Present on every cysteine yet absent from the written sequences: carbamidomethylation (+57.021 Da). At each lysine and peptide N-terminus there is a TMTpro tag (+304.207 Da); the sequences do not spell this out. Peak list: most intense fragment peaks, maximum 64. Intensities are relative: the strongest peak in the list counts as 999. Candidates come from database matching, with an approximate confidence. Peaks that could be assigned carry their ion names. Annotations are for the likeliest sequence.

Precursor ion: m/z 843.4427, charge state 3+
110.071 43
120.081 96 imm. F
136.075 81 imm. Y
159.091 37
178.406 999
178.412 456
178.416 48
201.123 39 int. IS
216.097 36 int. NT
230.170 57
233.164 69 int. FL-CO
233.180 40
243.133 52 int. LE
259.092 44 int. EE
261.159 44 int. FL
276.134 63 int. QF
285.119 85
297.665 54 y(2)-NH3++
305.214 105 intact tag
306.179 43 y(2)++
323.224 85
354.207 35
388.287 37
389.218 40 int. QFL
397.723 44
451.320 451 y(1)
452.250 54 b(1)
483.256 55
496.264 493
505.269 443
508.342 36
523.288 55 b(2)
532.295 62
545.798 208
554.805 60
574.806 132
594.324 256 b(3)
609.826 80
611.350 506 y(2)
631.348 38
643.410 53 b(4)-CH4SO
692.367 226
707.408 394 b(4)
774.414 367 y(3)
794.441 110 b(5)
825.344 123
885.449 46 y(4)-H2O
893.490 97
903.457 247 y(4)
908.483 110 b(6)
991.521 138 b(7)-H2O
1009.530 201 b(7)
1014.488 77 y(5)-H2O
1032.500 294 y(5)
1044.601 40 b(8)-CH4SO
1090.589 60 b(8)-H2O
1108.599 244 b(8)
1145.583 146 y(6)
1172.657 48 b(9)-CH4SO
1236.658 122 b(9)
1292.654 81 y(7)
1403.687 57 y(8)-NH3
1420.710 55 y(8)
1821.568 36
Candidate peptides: {"M(ox)AAISNTVQFLEEYCK": "99%"}
Mods: oxidation on M1
Theoretical neutral mass: 2527.2948 Da
Share of listed intensity explained: 55%
Bonds covered: 15 of 15
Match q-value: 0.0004

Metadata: Sample origin: Homo sapiens. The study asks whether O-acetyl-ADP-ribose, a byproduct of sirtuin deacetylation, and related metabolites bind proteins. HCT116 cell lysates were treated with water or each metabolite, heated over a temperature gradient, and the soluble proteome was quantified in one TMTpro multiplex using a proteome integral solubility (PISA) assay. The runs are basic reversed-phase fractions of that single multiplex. Recorded for this sample: strain: HCT116; material: cell lysate; extract: soluble fraction after 48-58 °C heat gradient; multiplexed treatments: water control, O-acetyl-ADP-ribose, ADP-ribose, nicotinamide, NAD, AMP (1 mM each). The sample was digested using trypsin. MS2 spectra: HCD, acquired on Orbitrap Fusion Lumos.